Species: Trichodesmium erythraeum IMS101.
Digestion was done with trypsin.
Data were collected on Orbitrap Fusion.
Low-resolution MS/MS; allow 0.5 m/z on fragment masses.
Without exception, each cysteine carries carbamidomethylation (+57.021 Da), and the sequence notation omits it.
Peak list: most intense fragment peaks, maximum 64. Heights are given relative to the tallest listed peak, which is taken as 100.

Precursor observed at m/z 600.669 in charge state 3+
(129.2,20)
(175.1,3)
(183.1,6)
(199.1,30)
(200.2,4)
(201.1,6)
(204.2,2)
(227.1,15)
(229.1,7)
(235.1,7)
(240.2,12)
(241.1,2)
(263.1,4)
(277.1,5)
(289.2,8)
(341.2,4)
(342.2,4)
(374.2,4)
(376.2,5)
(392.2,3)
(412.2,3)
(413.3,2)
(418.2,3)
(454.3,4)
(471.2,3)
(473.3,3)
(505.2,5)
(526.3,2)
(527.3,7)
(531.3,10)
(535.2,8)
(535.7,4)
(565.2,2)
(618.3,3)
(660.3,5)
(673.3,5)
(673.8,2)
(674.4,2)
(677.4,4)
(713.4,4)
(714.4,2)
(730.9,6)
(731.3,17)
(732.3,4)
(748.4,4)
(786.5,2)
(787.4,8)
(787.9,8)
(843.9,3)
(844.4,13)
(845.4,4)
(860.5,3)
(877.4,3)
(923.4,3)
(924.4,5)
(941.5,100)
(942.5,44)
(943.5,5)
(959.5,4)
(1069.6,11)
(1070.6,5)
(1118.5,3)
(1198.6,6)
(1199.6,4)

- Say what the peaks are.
  175.1: y1
289.2: y2
418.2: y3
531.3: y4
660.3: y5
844.4: y7
941.5: y8
471.2: y8 2+
1198.6: y10
673.3: y11 2+
730.9: y12 2+
787.9: y13 2+
843.9: y14 2+
227.1: b2
923.4: y8-H2O
924.4: y8-NH3
199.1: a2
535.2: y9 2+ or b9 2+
731.3: y6 or b6
1069.6: y9 or b9
845.4: y7 isotope
942.5: y8 isotope
1199.6: y10 isotope

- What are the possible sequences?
  #1 ILLDFEKPLAELENR (confidence 99%)